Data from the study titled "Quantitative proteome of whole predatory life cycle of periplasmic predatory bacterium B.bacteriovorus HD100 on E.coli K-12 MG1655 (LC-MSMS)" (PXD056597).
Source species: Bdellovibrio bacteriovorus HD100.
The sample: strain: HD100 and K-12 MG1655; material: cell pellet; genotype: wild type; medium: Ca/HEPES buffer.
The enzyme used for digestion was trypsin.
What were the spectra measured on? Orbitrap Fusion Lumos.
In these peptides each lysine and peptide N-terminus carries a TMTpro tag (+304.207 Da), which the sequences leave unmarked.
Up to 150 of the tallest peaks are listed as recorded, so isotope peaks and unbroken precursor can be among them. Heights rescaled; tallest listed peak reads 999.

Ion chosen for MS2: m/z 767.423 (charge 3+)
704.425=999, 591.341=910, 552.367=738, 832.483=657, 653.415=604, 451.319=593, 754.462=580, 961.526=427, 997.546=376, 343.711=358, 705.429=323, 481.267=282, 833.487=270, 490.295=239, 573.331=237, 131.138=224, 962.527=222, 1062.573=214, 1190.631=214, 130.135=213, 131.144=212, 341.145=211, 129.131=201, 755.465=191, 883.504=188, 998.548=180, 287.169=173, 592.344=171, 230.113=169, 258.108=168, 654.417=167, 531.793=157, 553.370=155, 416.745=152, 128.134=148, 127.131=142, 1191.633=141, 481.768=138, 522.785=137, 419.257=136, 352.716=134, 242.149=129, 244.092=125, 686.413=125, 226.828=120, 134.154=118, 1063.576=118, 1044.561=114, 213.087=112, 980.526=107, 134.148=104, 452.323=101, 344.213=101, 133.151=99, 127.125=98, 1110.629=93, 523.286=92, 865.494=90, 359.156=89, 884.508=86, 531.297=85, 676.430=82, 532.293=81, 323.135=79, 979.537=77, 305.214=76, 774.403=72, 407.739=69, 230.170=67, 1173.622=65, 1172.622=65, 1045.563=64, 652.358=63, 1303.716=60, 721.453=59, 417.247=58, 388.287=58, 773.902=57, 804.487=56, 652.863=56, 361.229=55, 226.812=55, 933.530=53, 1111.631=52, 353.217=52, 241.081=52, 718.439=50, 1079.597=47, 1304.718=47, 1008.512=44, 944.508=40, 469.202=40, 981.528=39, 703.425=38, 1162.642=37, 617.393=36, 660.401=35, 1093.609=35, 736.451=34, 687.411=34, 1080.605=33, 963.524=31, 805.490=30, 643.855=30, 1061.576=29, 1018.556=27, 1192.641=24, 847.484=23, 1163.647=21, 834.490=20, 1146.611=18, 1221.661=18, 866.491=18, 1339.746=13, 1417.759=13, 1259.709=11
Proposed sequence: NATLQETQINETTTK 99%
Modified residues: only the fixed ones | Elemental formula: C85[13C]14H168N22[15N]4O35 | Backbone bonds with an ion: 14 of 14 | From protein: Phenylalanine--tRNA ligase beta subunit (pheT, Q6MMJ1) | Location: 785-799 | Protein's organism: Bdellovibrio bacteriovorus
Fragment annotation: [(704.425, "b4"), (591.341, "b3"), (552.367, "y2"), (832.483, "b5"), (653.415, "y3"), (451.319, "y1"), (754.462, "y4"), (961.526, "b6"), (997.546, "y6"), (705.429, "b4 M+1"), (833.487, "b5 M+1"), (490.295, "b2"), (573.331, "b3-H2O"), (131.138, "reporter"), (962.527, "b6 M+1"), (1062.573, "b7"), (1190.631, "b8"), (130.135, "reporter"), (131.144, "reporter"), (341.145, "internal QET-H2O"), (129.131, "reporter"), (755.465, "y4 M+1"), (883.504, "y5"), (998.548, "y6 M+1"), (592.344, "b3 M+1"), (230.113, "internal TQ"), (258.108, "internal QE"), (654.417, "y3 M+1"), (553.370, "y2 M+1"), (128.134, "reporter"), (127.131, "reporter"), (1191.633, "b8 M+1"), (419.257, "b1"), (242.149, "internal LQ"), (244.092, "internal NE"), (686.413, "b4-H2O"), (134.154, "reporter"), (1063.576, "b7 M+1"), (1044.561, "b7-H2O"), (980.526, "y6-NH3"), (134.148, "reporter"), (452.323, "y1 M+1"), (133.151, "reporter"), (127.125, "reporter"), (1110.629, "y7"), (865.494, "y5-H2O"), (359.156, "internal QET"), (884.508, "y5 M+1"), (676.430, "a4"), (979.537, "y6-H2O"), (305.214, "intact tag"), (1173.622, "b8-H2O M+1"), (1172.622, "b8-H2O"), (1045.563, "b7-H2O M+1"), (1303.716, "b9"), (804.487, "a5"), (933.530, "a6"), (1111.631, "y7 M+1"), (1304.718, "b9 M+1"), (944.508, "b6-NH3"), (981.528, "y6-NH3 M+1"), (1162.642, "a8"), (1093.609, "y7-NH3"), (736.451, "y4-H2O"), (687.411, "b4-H2O M+1"), (963.524, "b6 M+2"), (805.490, "a5 M+1"), (1192.641, "b8 M+2"), (1163.647, "a8 M+1"), (834.490, "b5 M+2"), (1221.661, "y8-NH3"), (866.491, "y5-H2O M+1"), (1339.746, "y9"), (1417.759, "b10")]